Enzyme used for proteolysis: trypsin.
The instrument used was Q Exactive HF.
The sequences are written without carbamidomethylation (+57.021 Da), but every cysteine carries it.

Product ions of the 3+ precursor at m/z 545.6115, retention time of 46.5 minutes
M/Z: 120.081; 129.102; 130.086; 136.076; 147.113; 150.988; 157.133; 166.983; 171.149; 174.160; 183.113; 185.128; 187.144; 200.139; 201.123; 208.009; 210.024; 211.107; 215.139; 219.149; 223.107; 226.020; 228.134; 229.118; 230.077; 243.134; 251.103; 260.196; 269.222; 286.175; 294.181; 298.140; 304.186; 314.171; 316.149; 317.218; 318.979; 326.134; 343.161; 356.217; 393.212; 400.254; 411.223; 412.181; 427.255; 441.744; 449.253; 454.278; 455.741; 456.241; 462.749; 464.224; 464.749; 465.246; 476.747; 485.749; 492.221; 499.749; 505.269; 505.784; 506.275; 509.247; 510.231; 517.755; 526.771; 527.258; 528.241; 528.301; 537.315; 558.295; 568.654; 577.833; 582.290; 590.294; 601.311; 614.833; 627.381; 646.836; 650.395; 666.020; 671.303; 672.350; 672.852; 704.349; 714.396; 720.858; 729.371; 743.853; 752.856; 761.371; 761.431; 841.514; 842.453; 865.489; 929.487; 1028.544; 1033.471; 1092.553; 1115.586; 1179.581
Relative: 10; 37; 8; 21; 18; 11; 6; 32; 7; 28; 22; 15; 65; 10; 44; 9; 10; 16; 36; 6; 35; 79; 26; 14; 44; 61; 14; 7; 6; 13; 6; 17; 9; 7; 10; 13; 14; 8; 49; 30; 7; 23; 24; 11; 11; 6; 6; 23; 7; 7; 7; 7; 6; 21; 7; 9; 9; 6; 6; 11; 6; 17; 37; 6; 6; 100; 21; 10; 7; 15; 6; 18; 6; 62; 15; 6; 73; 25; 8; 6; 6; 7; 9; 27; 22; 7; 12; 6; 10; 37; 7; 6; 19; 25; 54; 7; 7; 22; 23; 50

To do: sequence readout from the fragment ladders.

The neutral mass calculated from the precursor m/z 545.6115 and charge 3+ is 1633.813 Da.

Stepping through the y ions from the C-terminus, beginning from water plus a proton (19.018):
y1 147.113: +128.095 = K
y2 260.196: +113.083 = L/I
y3 317.218: +57.022 = G
y4 454.278: +137.060 = H
y5 601.311: +147.033 = M(+15.99)
y6 714.396: +113.085 = L/I
y7 842.453: +128.057 = Q
y8 929.487: +87.034 = S
y9 1092.553: +163.066 = Y
y10 1179.581: +87.028 = S
Last y ion to MH+: 455.24 = residues left unassigned

For the b series, read from the N-terminus and start from a proton (1.007):
b2 228.134: +227.127 = a mass that would fit A + R, or L/I + N, or Q + V
b3 343.161: +115.027 = D
b4 456.241: +113.080 = L/I

Combined: [gap 227.127]DLSYSQLM[Oxidation]HGLK. These steps give only the mass of each gap. L is written for L/I.

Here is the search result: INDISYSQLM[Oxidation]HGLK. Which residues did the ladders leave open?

227.127: IN, 227.127 by calculation
Whole peptide: calculated 1633.813 Da, measured 1633.813.

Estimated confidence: secure, 99%
Peak identities: y1-18 129.102; y1-17 130.086; immonium Y 136.076; y1 147.113; a2 200.139; b2-17 211.107; b2 228.134; y2 260.196; int(DIS-18) 298.140; int(DIS) 316.149; y3 317.218; b3-17 326.134; b3 343.161; y4 454.278; b4 456.241; y8(2+) 465.246; y5-64 537.315; y10-64(2+) 558.295; y10(2+) 590.294; y5 601.311; y11-64(2+) 614.833; y11(2+) 646.836; y6-64 650.395; y12-64(2+) 672.350; y12-64(2+) isotope 672.852; y12(2+) 704.349; y6 714.396; y13-64(2+) 729.371; y13-17(2+) 752.856; y13(2+) 761.371; y7 842.453; y8-64 865.489; y8 929.487; y9-64 1028.544; y9 1092.553; y10-64 1115.586; y10 1179.581